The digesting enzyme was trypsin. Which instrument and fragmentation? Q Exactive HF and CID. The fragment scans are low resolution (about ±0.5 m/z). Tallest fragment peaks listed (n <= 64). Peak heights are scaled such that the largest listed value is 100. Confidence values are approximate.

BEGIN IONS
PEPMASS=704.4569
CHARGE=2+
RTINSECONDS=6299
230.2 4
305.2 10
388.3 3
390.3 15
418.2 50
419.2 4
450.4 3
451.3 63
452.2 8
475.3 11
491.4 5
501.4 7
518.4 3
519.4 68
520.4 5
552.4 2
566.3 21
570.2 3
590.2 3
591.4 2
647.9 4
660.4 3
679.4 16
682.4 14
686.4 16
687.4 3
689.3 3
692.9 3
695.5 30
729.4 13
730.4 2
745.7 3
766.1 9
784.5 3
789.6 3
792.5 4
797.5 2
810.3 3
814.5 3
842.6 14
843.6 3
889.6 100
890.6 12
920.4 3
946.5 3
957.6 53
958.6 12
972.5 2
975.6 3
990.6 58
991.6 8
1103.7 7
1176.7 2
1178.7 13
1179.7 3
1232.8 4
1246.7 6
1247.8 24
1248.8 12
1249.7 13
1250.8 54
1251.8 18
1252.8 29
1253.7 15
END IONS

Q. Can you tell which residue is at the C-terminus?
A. Lysine (K)

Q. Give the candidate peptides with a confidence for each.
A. [+304.2071]-LTPLLDK[+304.2071]
Est. probability: 0.99

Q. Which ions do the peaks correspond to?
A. 390.3: a1; 418.2: b1; 419.2: b1 isotope; 451.3: y1; 452.2: y1 isotope; 491.4: a2; 501.4: b2-18; 519.4: b2; 520.4: b2 isotope; 566.3: y2; 679.4: y3; 695.5: p-18^2+; 729.4: b4; 730.4: b4 isotope; 792.5: y4; 842.6: b5; 843.6: b5 isotope; 889.6: y5; 890.6: y5 isotope; 957.6: b6; 958.6: b6 isotope; 972.5: y6-18; 990.6: y6; 991.6: y6 isotope

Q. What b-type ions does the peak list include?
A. b1, b2, b4, b5 and b6.

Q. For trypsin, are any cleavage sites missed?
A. None.